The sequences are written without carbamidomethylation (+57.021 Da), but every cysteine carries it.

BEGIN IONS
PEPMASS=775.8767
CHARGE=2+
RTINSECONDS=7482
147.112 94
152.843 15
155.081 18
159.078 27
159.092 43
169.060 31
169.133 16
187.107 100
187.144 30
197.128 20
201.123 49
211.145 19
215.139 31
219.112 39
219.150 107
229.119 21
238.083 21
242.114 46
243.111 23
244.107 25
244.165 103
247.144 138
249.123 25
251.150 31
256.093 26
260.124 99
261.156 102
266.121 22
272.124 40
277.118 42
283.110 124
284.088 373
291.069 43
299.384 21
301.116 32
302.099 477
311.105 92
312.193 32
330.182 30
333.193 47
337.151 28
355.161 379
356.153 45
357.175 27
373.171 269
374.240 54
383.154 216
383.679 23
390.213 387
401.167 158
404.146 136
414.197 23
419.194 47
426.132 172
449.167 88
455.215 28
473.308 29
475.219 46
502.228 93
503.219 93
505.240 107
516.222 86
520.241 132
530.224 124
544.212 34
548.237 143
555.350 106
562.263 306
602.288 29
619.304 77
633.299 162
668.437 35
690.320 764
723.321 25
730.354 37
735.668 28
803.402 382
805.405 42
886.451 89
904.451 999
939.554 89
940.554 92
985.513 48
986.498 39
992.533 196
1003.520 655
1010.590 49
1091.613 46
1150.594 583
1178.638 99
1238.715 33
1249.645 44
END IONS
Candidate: EGDVFVTLGAGDGWK (99%)
PTMs: none | Explained intensity: 68% | Source protein: UDP-N-acetylmuramate--L-alanine ligase (murC, P61676) | Protein's organism: Bdellovibrio bacteriovorus | Precursor neutral mass: 1549.739 Da | Residues the ladder does not order: E1-D3
Matched peaks:
147.112: y1
333.193: y2
390.213: y3
505.240: y4
562.263: y5
633.299: y6
690.320: y7
803.402: y8
904.451: y9
1003.520: y10
1150.594: y11
1249.645: y12
302.099: b3
401.167: b4
548.237: b5
337.151: y7-NH3 2+
886.451: y9-H2O
985.513: y10-H2O
986.498: y10-NH3
169.060: b2-H2O
284.088: b3-H2O
383.154: b4-H2O
530.224: b5-H2O
159.078: a2
373.171: a4
520.241: a5
187.144: TL-CO internal
197.128: TL-H2O internal
201.123: VT internal
215.139: TL internal
219.150: VF-CO internal
244.107: GW internal
247.144: VF internal
272.124: GDV internal
301.116: GAGD internal
419.194: GDVF internal
159.092: Imm-W

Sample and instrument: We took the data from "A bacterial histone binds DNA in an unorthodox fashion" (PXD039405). Experimental condition: organism: Bdellovibrio bacteriovorus; material: cells; extract: whole cell extract; method: Q Exactive, HCD, 120 min gradient. Digest: trypsin. The fragments were produced by HCD.